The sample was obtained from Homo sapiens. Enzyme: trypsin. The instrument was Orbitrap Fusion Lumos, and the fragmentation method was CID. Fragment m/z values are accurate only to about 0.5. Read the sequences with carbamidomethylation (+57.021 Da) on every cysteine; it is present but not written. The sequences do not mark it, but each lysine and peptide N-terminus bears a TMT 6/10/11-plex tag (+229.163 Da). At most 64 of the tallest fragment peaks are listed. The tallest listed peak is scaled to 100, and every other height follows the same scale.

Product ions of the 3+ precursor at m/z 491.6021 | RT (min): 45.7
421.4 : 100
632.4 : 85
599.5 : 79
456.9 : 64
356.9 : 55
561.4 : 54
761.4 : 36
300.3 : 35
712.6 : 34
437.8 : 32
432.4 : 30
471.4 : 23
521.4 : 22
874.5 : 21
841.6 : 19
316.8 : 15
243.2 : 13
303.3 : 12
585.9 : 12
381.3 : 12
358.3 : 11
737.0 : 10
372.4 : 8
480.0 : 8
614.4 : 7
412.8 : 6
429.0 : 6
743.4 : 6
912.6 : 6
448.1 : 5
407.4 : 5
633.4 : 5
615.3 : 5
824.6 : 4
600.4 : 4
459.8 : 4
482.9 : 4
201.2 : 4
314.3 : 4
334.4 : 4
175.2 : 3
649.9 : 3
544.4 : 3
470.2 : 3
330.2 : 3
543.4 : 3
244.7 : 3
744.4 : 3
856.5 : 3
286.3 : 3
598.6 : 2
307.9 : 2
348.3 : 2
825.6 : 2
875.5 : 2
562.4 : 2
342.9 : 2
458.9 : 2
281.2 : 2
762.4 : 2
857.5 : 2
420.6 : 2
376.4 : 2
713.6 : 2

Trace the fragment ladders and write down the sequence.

The precursor is at m/z 491.6021, its charge is 3+, and its neutral mass is 1471.784 Da.

y ladder, read from the C-terminal end, beginning with water plus a proton (19.018):
y1 175.2: +156.2 = R
y2 303.3: +128.1 = Q
y3 432.4: +129.1 = E
y4 561.4: +129.0 = E
y5 632.4: +71.0 = A
y6 761.4: +129.0 = E
y7 874.5: +113.1 = L/I
From the last y ion up to MH+: 598.3 = a stretch that the mass alone does not identify

b series, read from the N-terminus, starting from a proton (1.007):
b1 358.3: +357.3 = Q with the terminal +229.16
b2 471.4: +113.1 = L/I
b3 599.5: +128.1 = Q
b4 712.6: +113.1 = L/I
b5 841.6: +129.0 = E
b6 912.6: +71.0 = A

The peptide QLQLEAEEQR is the match, with a theoretical mass of 1471.783 Da. Caveat: nothing in these steps tells L from I.

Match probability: 99%
Peak assignments: y1 +R (175.2), y2 +Q (303.3), y3 +E (432.4), y4 +E (561.4), y4++ (281.2), y5 +A (632.4), y5++ (316.8), y6 +E (761.4), y6++ (381.3), y7 +L (874.5), y7++ (437.8), b1 +Q (358.3), b2 +L (471.4), b3 +Q (599.5), b3++ (300.3), b4 +L (712.6), b4++ (356.9), b5 +E (841.6), b5++ (421.4), b6 +A (912.6), b6++ (456.9), b7++ +E (521.4), b8++ +E (585.9), b9++ +Q (649.9), y4-H2O (543.4), y4-NH3 (544.4), y5-H2O (614.4), y6-H2O (743.4), y6-H2O++ (372.4), y7-H2O (856.5), b5-NH3 (824.6), a1 (330.2), y4 13C (562.4), b3 13C (600.4), y5 13C (633.4), b4 13C (713.6), y6 13C (762.4), b5-NH3 13C (825.6), y7 13C (875.5)